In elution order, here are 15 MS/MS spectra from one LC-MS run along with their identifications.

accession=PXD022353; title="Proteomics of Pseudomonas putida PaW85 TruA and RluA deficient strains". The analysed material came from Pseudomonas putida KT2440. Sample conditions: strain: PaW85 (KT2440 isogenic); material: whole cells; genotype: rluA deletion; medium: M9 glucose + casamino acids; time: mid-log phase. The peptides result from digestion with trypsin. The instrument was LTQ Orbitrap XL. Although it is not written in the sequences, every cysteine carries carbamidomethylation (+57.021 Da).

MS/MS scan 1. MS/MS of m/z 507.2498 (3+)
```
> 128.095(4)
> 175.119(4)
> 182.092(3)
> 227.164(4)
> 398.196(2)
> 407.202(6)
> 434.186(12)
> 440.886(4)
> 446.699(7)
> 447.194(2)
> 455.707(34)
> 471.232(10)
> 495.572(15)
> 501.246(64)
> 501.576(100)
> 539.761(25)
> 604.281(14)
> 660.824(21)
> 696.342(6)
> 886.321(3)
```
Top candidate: QALEHQHSERER - 99%
Modified residues: none
Neutral mass: 1518.728 Da
Fragment matches: {"y1+": 175.119, "y6++": 407.202, "y7++": 471.232, "y8++": 539.761, "y9++": 604.281, "y10++": 660.824, "y10+++": 440.886, "y11++": 696.342, "y6-H2O++": 398.196, "b2-H2O+": 182.092, "p-H2O+++": 501.246, "p-NH3+++": 501.576}

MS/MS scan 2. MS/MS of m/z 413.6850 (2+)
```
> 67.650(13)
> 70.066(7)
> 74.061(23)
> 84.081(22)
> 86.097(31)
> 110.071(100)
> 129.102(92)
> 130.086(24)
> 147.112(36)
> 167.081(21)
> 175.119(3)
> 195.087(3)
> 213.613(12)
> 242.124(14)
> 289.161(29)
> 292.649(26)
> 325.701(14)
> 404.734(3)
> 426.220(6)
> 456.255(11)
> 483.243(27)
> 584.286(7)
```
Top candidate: [-17.0265]-QMTGHNR - 99%
Modified residues: cyclisation to pyroglutamate on the N-terminus
Neutral mass: 825.355 Da
Fragment matches: {"y1+": 175.119, "y2+": 289.161, "y3+": 426.220, "y4+": 483.243, "y4++": 242.124, "y5+": 584.286, "y5++": 292.649, "internal GH": 195.087, "Imm-T": 74.061, "Imm-H": 110.071}

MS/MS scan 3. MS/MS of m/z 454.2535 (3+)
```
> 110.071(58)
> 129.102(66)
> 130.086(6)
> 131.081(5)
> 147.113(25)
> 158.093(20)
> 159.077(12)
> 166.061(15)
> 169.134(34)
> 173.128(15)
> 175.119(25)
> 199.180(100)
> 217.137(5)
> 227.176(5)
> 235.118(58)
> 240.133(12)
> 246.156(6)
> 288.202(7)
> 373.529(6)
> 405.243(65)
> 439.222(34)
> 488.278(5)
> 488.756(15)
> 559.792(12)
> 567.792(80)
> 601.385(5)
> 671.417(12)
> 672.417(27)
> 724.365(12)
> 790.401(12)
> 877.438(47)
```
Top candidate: LIGTVSSAEKAER - 90%
Modified residues: none
Neutral mass: 1359.739 Da
Fragment matches: {"y1+": 175.119, "y7+": 790.401, "y8+": 877.438, "y8++": 439.222, "y9++": 488.756, "y11++": 567.792, "b2+": 227.176, "y1-NH3+": 158.093, "a2+": 199.180, "internal GT-CO": 131.081, "internal GT": 159.077}

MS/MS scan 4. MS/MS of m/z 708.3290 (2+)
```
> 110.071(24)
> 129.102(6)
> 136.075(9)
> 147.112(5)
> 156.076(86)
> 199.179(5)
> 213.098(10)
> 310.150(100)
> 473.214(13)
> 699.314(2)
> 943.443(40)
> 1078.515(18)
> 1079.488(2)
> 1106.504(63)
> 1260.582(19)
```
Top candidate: SGRDEVVAEYPGH - 90%
Modified residues: none
Neutral mass: 1414.643 Da
Fragment matches: {"y1+": 156.076, "y2+": 213.098, "y3+": 310.150, "y4+": 473.214, "b9+": 943.443, "b10+": 1106.504, "b12+": 1260.582, "a10+": 1078.515, "Imm-H": 110.071, "Imm-Y": 136.075}

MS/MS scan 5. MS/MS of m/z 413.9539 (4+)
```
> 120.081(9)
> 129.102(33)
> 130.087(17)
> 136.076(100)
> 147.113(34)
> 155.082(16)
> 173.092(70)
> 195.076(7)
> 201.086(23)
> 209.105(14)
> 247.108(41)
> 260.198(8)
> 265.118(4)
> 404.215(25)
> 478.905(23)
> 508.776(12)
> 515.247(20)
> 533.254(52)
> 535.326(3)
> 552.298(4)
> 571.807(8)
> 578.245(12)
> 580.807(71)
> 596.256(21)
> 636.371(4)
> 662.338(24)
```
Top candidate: AEEYGSHDKTFQIK - 99%
Modified residues: none
Neutral mass: 1651.786 Da
Fragment matches: {"y1+": 147.113, "y2+": 260.198, "y4+": 535.326, "y5+": 636.371, "y8++": 508.776, "y9++": 552.298, "y10++": 580.807, "y11++": 662.338, "b2+": 201.086, "y1-H2O+": 129.102, "y1-NH3+": 130.087, "y10-H2O++": 571.807, "a2+": 173.092, "Imm-F": 120.081, "Imm-Y": 136.076}

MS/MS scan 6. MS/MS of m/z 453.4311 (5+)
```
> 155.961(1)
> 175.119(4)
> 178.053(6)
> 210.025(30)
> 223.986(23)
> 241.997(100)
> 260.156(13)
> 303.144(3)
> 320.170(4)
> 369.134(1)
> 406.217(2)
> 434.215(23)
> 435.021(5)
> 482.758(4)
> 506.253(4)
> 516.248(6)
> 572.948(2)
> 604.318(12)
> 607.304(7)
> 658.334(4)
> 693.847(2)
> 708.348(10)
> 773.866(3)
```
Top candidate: YRNIGICAHVDAGKTTTTER - 99%
Modified residues: only the fixed ones
Neutral mass: 2262.119 Da
Fragment matches: {"y1+": 175.119, "y4+": 506.253, "y5+": 607.304, "y6+": 708.348, "y9++": 482.758, "y12++": 658.334, "y13++": 693.847, "y14++": 773.866, "y14+++": 516.248, "y16+++": 572.948, "b2+": 320.170, "b3+": 434.215, "b5+": 604.318, "b2-NH3+": 303.144, "a3+": 406.217, "internal CAH": 369.134}

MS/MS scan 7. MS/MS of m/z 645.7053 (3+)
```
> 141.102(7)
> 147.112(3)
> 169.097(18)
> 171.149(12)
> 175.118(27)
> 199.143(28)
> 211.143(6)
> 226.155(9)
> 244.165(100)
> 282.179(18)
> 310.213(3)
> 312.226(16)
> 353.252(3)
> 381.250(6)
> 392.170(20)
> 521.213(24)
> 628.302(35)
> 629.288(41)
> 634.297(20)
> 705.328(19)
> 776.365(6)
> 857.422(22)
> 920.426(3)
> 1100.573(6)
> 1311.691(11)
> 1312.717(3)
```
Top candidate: APLVLEIVPHKHEIDPK - 90%
Modified residues: none
Neutral mass: 1934.094 Da
Fragment matches: {"y1+": 147.112, "y2+": 244.165, "y9+": 1100.573, "y11+": 1312.717, "b2+": 169.097, "b3+": 282.179, "b4+": 381.250, "y2-H2O+": 226.155, "a2+": 141.102, "a4+": 353.252, "internal PLV": 310.213}

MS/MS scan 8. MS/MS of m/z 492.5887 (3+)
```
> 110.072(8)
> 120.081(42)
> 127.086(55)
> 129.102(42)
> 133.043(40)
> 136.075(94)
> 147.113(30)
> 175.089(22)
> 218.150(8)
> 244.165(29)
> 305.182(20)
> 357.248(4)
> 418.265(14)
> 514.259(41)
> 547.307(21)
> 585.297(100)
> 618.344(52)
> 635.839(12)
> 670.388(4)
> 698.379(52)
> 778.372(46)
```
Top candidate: ERLDALCAELSAK - 99%
Modified residues: only the fixed ones
Neutral mass: 1474.744 Da
Fragment matches: {"y1+": 147.113, "y2+": 218.150, "y3+": 305.182, "y4+": 418.265, "y5+": 547.307, "y6+": 618.344, "y7+": 778.372, "b4+": 514.259, "b5+": 585.297, "b6+": 698.379, "y1-H2O+": 129.102, "a6+": 670.388, "Imm-C(cam)": 133.043}

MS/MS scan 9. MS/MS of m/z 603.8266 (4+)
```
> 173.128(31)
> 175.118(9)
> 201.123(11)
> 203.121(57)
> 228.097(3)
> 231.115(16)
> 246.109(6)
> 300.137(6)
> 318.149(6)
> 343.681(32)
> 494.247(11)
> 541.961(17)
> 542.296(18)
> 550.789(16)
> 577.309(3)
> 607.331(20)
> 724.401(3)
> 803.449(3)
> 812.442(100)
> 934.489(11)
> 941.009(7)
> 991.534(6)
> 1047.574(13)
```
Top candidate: MVSLTGSIPTGAHIISATADSVKR - 90%
Modified residues: none
Neutral mass: 2411.277 Da
Fragment matches: {"y1+": 175.118, "y9+": 934.489, "y10+": 1047.574, "y16++": 812.442, "y16+++": 541.961, "y19++": 941.009, "y20++": 991.534, "b2+": 231.115, "b3+": 318.149, "b3-H2O+": 300.137, "a2+": 203.121, "internal SL-CO": 173.128, "internal SL": 201.123, "internal TGS-H2O": 228.097, "internal TGS": 246.109, "internal PTGAHI": 577.309, "y16+++ isotope": 542.296}

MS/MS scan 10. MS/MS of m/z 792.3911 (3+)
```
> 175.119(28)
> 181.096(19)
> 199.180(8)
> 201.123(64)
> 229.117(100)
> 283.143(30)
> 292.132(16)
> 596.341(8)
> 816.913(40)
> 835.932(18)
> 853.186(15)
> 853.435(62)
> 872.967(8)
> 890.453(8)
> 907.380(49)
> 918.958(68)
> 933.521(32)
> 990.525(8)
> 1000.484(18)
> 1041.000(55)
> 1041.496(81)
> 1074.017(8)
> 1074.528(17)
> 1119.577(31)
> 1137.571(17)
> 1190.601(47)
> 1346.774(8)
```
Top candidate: VEFYGFGASGAVAADAQHKFFR - 90%
Modified residues: none
Neutral mass: 2374.151 Da
Fragment matches: {"y1+": 175.119, "y7+": 933.521, "y9+": 1119.577, "y10+": 1190.601, "y16++": 816.913, "y17++": 890.453, "y18++": 918.958, "y19++": 1000.484, "y20++": 1074.017, "b2+": 229.117, "a2+": 201.123, "y20++ isotope": 1074.528}

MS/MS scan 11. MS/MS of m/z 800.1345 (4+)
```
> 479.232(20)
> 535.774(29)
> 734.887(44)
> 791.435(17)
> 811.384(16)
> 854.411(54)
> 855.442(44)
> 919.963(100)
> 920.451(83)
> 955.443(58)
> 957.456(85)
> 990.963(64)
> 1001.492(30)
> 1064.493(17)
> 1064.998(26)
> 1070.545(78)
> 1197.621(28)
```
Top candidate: SVEERDIQLFAAMSGDHNPVHLDAEFAAK - 90%
Modified residues: none
Neutral mass: 3196.509 Da
Fragment matches: {"y9+": 1001.492, "y11+": 1197.621, "y16++": 854.411, "y18++": 955.443, "y19++": 990.963, "y20++": 1064.493, "b8+": 957.456, "b8++": 479.232, "b9+": 1070.545, "b9++": 535.774, "b7-H2O+": 811.384, "y20++ isotope": 1064.998}

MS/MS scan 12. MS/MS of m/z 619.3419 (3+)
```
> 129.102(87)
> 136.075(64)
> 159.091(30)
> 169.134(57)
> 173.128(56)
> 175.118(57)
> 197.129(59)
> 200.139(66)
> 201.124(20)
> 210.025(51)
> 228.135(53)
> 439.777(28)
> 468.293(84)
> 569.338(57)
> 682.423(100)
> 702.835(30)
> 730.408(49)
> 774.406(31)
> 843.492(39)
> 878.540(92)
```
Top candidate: NLQAFFAGEPVLTPVRP - 90%
Modified residues: none
Neutral mass: 1855.004 Da
Fragment matches: {"y4+": 468.293, "y5+": 569.338, "y6+": 682.423, "y8+": 878.540, "y8++": 439.777, "b2+": 228.135, "b7-H2O+": 774.406, "a2+": 200.139, "internal PV-CO": 169.134, "internal PV": 197.129}

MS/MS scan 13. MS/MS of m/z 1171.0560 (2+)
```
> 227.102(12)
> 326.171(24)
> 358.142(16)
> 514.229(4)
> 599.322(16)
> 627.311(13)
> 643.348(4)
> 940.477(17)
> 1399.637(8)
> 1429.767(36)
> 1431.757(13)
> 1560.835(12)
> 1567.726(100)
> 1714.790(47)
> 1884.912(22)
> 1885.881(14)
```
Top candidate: MPEVGIFPAYEANAFATGWNR - 90%
Modified residues: none
Neutral mass: 2340.097 Da
Fragment matches: {"y12+": 1399.637, "y14+": 1567.726, "y15+": 1714.790, "y17+": 1884.912, "b3+": 358.142, "b5+": 514.229, "b6+": 627.311, "a6+": 599.322, "internal PE": 227.102, "internal PEV": 326.171}

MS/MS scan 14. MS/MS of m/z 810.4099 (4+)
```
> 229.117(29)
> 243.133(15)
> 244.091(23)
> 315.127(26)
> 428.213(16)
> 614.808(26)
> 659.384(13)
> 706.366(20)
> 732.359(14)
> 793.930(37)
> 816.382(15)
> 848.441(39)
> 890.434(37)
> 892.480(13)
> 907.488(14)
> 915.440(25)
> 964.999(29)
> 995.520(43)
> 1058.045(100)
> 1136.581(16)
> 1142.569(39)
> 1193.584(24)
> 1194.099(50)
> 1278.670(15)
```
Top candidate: DLDPELAVDGVWDNLEVVTRVEDEKVQR - 90%
Modified residues: none
Neutral mass: 3237.610 Da
Fragment matches: {"y5+": 659.384, "y13++": 793.930, "y15++": 907.488, "y16++": 964.999, "y17++": 1058.045, "y20++": 1193.584, "y22++": 1278.670, "b2+": 229.117}

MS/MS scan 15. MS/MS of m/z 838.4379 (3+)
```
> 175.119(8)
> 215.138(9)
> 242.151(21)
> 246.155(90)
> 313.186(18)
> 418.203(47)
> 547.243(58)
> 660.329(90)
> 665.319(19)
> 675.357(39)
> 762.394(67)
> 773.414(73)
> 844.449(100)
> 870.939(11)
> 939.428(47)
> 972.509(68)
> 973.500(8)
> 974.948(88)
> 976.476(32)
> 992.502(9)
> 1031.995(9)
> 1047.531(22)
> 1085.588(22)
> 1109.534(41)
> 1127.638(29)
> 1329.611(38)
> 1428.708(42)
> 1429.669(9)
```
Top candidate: AMLGSLDHGQVYGVLQALLEGDAR - 90%
Modified residues: none
Neutral mass: 2512.292 Da
Fragment matches: {"y1+": 175.119, "y2+": 246.155, "y4+": 418.203, "y5+": 547.243, "y6+": 660.329, "y7+": 773.414, "y8+": 844.449, "y9+": 972.509, "y10+": 1085.588, "b11+": 1109.534, "b13+": 1329.611, "b13++": 665.319, "b14+": 1428.708, "b17++": 870.939, "b15-H2O++": 762.394, "internal LQ": 242.151, "internal LQA": 313.186}